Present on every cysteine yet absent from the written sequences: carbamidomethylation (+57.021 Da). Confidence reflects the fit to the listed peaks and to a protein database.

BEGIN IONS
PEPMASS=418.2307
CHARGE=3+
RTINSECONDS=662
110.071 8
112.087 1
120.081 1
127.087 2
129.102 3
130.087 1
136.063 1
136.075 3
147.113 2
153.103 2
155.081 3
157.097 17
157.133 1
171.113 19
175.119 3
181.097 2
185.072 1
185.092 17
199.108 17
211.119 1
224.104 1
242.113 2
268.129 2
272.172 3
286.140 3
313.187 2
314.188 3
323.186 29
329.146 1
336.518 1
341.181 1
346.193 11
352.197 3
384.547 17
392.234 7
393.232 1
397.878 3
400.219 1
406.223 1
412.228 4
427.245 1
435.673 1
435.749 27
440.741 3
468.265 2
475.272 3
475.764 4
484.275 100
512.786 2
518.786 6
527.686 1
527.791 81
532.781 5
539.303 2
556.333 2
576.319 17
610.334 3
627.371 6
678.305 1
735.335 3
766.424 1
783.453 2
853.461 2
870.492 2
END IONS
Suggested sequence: TPSPSGVAAGRPR (prob. 99%)
Elemental formula: C52H89N19O17 | Mass error: +1.5 ppm | Share of listed intensity explained: 85% | Bond coverage: 9 of 12 | Neutral mass: 1251.670 Da
Peak assignments:
| m/z | ion |
|---|---|
| 112.087 | immonium R-17 |
| 129.102 | int. GV-28 |
| 157.097 | int. GV |
| 171.113 | a(2) |
| 175.119 | y(1) |
| 181.097 | b(2)-18 |
| 185.092 | int. PS |
| 199.108 | b(2) |
| 224.104 | int. PSG-18 |
| 242.113 | int. PSG |
| 268.129 | b(3)-18 |
| 272.172 | y(2) |
| 286.140 | b(3) |
| 314.188 | y(6)^2 |
| 323.186 | y(10)^3 |
| 329.146 | int. SPSG |
| 341.181 | int. PSGV |
| 352.197 | y(11)^3 |
| 384.547 | y(12)^3 |
| 392.234 | y(8)^2 |
| 412.228 | p-18^3 |
| 435.749 | y(9)^2 |
| 468.265 | y(4)-17 |
| 475.272 | y(10)-18^2 |
| 475.764 | y(10)-17^2 |
| 484.275 | y(10)^2 |
| 518.786 | y(11)-18^2 |
| 527.791 | y(11)^2 |
| 539.303 | y(5)-17 |
| 556.333 | y(5) |
| 576.319 | y(12)^2 |
| 627.371 | y(6) |
| 783.453 | y(8) |
| 853.461 | y(9)-17 |
| 870.492 | y(9) |

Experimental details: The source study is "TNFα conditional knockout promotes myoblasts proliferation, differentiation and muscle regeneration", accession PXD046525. The sample was sourced from Mus musculus. Sample conditions: material: primary myoblasts; genotype: floxed control (Tnf flox); time: 2 days differentiation; extract: cytoplasmic protein fraction. Cleaved with trypsin. MS2 spectra: HCD, acquired on Orbitrap Exploris 480.